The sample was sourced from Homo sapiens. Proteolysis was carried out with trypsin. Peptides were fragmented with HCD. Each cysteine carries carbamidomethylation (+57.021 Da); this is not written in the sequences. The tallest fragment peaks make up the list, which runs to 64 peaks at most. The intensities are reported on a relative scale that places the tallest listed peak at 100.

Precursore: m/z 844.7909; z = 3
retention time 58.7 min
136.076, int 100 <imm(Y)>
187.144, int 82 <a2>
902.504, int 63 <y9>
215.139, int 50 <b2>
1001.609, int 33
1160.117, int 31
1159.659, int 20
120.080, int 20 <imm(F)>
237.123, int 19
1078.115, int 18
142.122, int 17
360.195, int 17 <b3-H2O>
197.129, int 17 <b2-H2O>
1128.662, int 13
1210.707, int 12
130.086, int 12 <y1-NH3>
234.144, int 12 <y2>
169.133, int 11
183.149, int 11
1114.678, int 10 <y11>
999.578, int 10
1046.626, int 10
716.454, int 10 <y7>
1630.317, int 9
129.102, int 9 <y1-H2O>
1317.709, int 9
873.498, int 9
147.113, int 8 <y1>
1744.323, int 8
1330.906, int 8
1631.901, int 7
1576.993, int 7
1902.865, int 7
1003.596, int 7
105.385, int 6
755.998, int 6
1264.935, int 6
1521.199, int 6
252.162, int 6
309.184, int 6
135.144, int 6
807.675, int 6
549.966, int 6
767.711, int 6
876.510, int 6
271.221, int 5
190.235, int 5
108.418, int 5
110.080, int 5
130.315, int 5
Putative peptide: LTYGTM(+15.99)VFVRSFLVGEAARALSK (prob. 0.90)
Modifications: oxidation on M6; Elemental formula: C115H186N30O32S; Theoretical neutral mass: 2531.3570 Da; Cleavages seen: 6 of 22; Protein: Peroxisomal acyl-coenzyme A oxidase 1 (ACOX1, Q15067); Position in protein: 273-295; Species: Homo sapiens; Precursor neutral mass: 2531.351 Da; Order not shown by the fragments: L1-T2, Y3-F12, L13-V14, G15-E16, A17-L21